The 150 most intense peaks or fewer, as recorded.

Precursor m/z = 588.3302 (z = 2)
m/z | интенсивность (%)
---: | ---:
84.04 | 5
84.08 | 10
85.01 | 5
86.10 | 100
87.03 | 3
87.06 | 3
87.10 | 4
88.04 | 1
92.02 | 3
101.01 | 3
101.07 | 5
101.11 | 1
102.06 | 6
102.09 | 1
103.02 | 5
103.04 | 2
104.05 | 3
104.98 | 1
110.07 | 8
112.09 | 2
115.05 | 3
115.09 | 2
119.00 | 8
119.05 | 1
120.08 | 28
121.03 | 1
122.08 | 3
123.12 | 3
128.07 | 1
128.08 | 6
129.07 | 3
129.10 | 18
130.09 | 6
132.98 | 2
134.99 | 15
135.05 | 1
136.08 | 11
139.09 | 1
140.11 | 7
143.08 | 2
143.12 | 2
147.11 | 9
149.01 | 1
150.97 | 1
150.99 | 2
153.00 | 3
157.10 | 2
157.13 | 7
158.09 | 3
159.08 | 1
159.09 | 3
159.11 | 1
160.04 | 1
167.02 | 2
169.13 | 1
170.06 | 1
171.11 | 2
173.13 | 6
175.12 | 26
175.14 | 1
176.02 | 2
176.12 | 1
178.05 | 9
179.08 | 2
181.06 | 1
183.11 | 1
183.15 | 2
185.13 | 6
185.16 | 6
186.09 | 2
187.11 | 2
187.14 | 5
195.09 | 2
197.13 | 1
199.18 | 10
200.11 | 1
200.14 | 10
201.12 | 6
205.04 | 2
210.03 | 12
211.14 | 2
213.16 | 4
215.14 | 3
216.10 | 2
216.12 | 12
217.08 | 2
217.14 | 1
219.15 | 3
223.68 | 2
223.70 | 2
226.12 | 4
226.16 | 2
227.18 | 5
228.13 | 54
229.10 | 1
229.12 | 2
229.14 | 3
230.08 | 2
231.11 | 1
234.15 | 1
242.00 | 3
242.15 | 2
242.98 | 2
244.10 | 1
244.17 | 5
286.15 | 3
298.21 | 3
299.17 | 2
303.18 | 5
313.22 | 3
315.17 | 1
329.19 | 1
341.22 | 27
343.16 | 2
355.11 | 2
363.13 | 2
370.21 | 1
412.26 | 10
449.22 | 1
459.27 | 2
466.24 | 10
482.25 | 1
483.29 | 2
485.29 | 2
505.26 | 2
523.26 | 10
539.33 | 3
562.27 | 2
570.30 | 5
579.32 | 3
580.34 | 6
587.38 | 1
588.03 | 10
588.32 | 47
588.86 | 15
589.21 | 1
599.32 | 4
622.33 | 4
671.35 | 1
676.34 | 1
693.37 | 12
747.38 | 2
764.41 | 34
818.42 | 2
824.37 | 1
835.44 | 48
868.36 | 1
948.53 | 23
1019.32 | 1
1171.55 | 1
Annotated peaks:
| m/z | ion |
|---|---|
| 175.12 | y1 |
| 303.18 | y2 |
| 466.24 | y3 |
| 579.32 | y4 |
| 693.37 | y5 |
| 764.41 | y6 |
| 835.44 | y7 |
| 948.53 | y8 |
| 115.05 | b1 |
| 228.13 | b2 |
| 341.22 | b3 |
| 412.26 | b4 |
| 483.29 | b5 |
| 158.09 | y1-NH3 |
| 286.15 | y2-NH3 |
| 676.34 | y5-NH3 |
| 747.38 | y6-NH3 |
| 87.06 | a1 |
| 200.14 | a2 |
| 313.22 | a3 |
| 115.09 | internal AA-CO |
| 143.08 | internal AA |
| 157.13 | internal LA-CO |
| 185.13 | internal LA |
| 186.09 | internal AN |
| 199.18 | internal IL-CO |
| 227.18 | internal IL |
| 298.21 | internal ILA |
| 299.17 | internal ANI |
| 370.21 | internal LAAN |
| 84.04 | imm. Q-NH3 |
| 86.10 | imm. L/I |
| 101.07 | imm. Q |
| 112.09 | imm. R-NH3 |
| 136.08 | imm. Y |
| 87.10 | imm. L/I iso1 |
| 176.12 | y1 iso1 |
| 229.14 | b2 iso1 |
Interpretation: [Carbamyl]-AILAANIYQR
Certainty: good
Explained intensity: 51%
Cleavages seen: 9 of 9
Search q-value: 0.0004
Protein: Mannan polymerase complexes subunit MNN9 (MNN9, P39107)
Location: 256-265
Observed mass: 1174.646 Da
Order taken from the database: none

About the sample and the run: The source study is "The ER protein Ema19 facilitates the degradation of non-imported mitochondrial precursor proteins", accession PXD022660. The study covers Chlamydomonas reinhardtii and Saccharomyces cerevisiae. Sample conditions: material: cell lysate; medium: full medium with 2% glucose; extract: GFP-Trap co-immunoprecipitation, on-bead tryptic digest. Digested with trypsin. Note that the instrument was Q Exactive HF. Fragment m/z values are singly charged equivalents where a charge could be assigned, and as recorded otherwise.